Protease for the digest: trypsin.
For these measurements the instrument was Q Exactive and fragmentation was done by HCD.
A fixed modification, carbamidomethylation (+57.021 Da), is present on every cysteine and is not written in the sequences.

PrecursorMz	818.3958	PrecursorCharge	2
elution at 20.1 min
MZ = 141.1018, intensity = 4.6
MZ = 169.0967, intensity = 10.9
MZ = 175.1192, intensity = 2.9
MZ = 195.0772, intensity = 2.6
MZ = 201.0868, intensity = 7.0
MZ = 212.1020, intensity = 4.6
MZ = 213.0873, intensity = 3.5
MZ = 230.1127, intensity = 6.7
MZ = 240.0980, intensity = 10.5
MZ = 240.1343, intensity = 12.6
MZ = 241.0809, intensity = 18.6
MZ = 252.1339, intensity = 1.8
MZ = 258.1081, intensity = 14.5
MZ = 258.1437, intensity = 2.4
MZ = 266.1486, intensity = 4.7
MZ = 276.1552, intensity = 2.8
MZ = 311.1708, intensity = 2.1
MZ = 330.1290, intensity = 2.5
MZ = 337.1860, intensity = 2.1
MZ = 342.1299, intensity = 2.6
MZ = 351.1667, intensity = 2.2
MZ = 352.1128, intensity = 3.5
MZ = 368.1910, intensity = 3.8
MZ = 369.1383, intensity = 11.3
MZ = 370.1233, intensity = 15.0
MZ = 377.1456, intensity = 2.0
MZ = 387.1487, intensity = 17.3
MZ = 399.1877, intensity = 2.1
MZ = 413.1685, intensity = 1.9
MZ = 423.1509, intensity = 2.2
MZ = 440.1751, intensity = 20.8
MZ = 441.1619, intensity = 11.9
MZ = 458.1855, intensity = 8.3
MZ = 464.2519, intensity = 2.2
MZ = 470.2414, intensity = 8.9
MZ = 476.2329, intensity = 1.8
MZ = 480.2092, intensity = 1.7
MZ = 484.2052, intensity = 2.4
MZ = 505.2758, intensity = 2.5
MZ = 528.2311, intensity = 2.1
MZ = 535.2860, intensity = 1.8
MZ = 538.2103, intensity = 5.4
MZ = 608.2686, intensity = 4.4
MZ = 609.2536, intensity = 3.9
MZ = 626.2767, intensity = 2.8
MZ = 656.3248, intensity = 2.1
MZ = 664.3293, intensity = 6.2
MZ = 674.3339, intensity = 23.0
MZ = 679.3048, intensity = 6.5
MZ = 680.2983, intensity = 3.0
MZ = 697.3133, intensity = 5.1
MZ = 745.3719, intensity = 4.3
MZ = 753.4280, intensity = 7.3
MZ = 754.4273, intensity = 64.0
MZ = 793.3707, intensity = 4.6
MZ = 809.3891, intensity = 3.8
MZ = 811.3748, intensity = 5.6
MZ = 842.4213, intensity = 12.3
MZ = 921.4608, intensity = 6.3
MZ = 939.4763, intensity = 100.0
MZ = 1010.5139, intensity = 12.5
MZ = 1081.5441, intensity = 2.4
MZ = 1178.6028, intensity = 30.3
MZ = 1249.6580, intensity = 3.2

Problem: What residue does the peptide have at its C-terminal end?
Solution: K = lysine.

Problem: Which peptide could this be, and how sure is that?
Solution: QEEAPAAPPAPTAEEK, 99%

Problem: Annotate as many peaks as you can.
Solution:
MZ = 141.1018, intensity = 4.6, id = internal AP-CO
MZ = 169.0967, intensity = 10.9, id = internal AP
MZ = 175.1192, intensity = 2.9, id = none
MZ = 195.0772, intensity = 2.6, id = none
MZ = 201.0868, intensity = 7.0, id = internal EA
MZ = 212.1020, intensity = 4.6, id = none
MZ = 213.0873, intensity = 3.5, id = none
MZ = 230.1127, intensity = 6.7, id = a(2)
MZ = 240.0980, intensity = 10.5, id = b(2)-H2O
MZ = 240.1343, intensity = 12.6, id = internal APA
MZ = 241.0809, intensity = 18.6, id = b(2)-NH3
MZ = 252.1339, intensity = 1.8, id = none
MZ = 258.1081, intensity = 14.5, id = b(2)
MZ = 258.1437, intensity = 2.4, id = y(2)-H2O
MZ = 266.1486, intensity = 4.7, id = internal APP
MZ = 276.1552, intensity = 2.8, id = y(2)
MZ = 311.1708, intensity = 2.1, id = internal APAA
MZ = 330.1290, intensity = 2.5, id = internal EEA
MZ = 337.1860, intensity = 2.1, id = internal PAAP
MZ = 342.1299, intensity = 2.6, id = none
MZ = 351.1667, intensity = 2.2, id = none
MZ = 352.1128, intensity = 3.5, id = none
MZ = 368.1910, intensity = 3.8, id = none
MZ = 369.1383, intensity = 11.3, id = b(3)-H2O
MZ = 370.1233, intensity = 15.0, id = b(3)-NH3
MZ = 377.1456, intensity = 2.0, id = none
MZ = 387.1487, intensity = 17.3, id = b(3)
MZ = 399.1877, intensity = 2.1, id = internal PTAE
MZ = 413.1685, intensity = 1.9, id = none
MZ = 423.1509, intensity = 2.2, id = none
MZ = 440.1751, intensity = 20.8, id = b(4)-H2O
MZ = 441.1619, intensity = 11.9, id = b(4)-NH3
MZ = 458.1855, intensity = 8.3, id = b(4)
MZ = 464.2519, intensity = 2.2, id = internal PPAPT
MZ = 470.2414, intensity = 8.9, id = y(9) 2+
MZ = 476.2329, intensity = 1.8, id = y(4)
MZ = 480.2092, intensity = 1.7, id = none
MZ = 484.2052, intensity = 2.4, id = none
MZ = 505.2758, intensity = 2.5, id = internal PAAPPA
MZ = 528.2311, intensity = 2.1, id = internal PTAEE
MZ = 535.2860, intensity = 1.8, id = internal PPAPTA
MZ = 538.2103, intensity = 5.4, id = b(5)-NH3
MZ = 608.2686, intensity = 4.4, id = b(6)-H2O
MZ = 609.2536, intensity = 3.9, id = b(6)-NH3
MZ = 626.2767, intensity = 2.8, id = b(6)
MZ = 656.3248, intensity = 2.1, id = y(6)-H2O
MZ = 664.3293, intensity = 6.2, id = none
MZ = 674.3339, intensity = 23.0, id = y(6)
MZ = 679.3048, intensity = 6.5, id = b(7)-H2O
MZ = 680.2983, intensity = 3.0, id = none
MZ = 697.3133, intensity = 5.1, id = b(7)
MZ = 745.3719, intensity = 4.3, id = y(7)
MZ = 753.4280, intensity = 7.3, id = none
MZ = 754.4273, intensity = 64.0, id = none
MZ = 793.3707, intensity = 4.6, id = none
MZ = 809.3891, intensity = 3.8, id = parent-H2O 2+
MZ = 811.3748, intensity = 5.6, id = none
MZ = 842.4213, intensity = 12.3, id = y(8)
MZ = 921.4608, intensity = 6.3, id = y(9)-H2O
MZ = 939.4763, intensity = 100.0, id = y(9)
MZ = 1010.5139, intensity = 12.5, id = y(10)
MZ = 1081.5441, intensity = 2.4, id = y(11)
MZ = 1178.6028, intensity = 30.3, id = y(12)
MZ = 1249.6580, intensity = 3.2, id = none

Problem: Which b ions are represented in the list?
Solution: b2, b3, b4, b6 and b7.

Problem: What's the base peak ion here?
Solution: m/z 939.4763 corresponds to y(9), i.e. the last 9 residues (PPAPTAEEK), charge 1+.

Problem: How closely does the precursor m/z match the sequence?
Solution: The m/z calculates to 818.3967, so the error is -1.1 ppm.